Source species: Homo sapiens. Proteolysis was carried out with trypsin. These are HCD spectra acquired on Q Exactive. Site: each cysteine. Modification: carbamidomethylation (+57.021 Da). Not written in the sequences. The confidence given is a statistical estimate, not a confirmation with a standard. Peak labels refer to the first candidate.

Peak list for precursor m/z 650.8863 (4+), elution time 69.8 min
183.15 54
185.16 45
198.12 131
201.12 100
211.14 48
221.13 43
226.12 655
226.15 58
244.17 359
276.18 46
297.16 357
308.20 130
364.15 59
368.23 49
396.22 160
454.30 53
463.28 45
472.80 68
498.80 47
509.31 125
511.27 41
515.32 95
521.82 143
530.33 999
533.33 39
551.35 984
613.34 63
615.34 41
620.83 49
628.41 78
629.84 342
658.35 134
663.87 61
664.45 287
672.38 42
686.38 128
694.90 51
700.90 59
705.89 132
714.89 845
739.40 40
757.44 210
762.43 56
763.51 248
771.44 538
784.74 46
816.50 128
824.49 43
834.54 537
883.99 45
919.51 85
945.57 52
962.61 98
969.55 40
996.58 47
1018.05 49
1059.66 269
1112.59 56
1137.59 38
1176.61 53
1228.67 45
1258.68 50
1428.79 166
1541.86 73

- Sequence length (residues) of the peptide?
  The peptide has 24 residues.

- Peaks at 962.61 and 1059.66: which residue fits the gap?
  The gap comes to 97.05. The residue that fits is proline (P), residue mass 97.05.

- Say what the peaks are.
  244.17 y2 +PK; 454.30 y4 +PL; 551.35 y5 +P; 276.18 y5(2+); 664.45 y6 +L; 763.51 y7 +V; 834.54 y8 +A; 962.61 y9 +Q; 1059.66 y10 +P; 530.33 y10(2+); 201.12 b2 +SL; 824.49 b7; 996.58 b9 +AT; 498.80 b9(2+); 1258.68 b11 +FD; 629.84 b11(2+); 686.38 b12(2+) +L; 1428.79 b13 +G; 714.89 b13(2+); 1541.86 b14 +I; 771.44 b14(2+); 883.99 b16(2+) +PQ; 919.51 b17(2+) +A; 613.34 b17(3+); 226.15 y2-H2O; 945.57 y9-NH3; 521.82 y10-NH3(2+); 620.83 b11-H2O(2+); 705.89 b13-H2O(2+); 762.43 b14-H2O(2+); 183.15 int(PL-CO); 198.12 int(PQ-CO); 211.14 int(PL); 226.12 int(PQ); 297.16 int(PQA); 308.20 int(LPP); 364.15 int(TFD); 396.22 int(GIPQ); 509.31 int(PQAVL)

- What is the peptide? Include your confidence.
  1) SLKRPLEATFDLGIPQAVLPPLPK 99%

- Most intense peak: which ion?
  The identity of the m/z 530.33 peak is y10(2+): the last 10 residues (PQAVLPPLPK), charge 2+.

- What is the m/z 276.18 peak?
  m/z 276.18: y5(2+), the last 5 residues (PPLPK), charge 2+.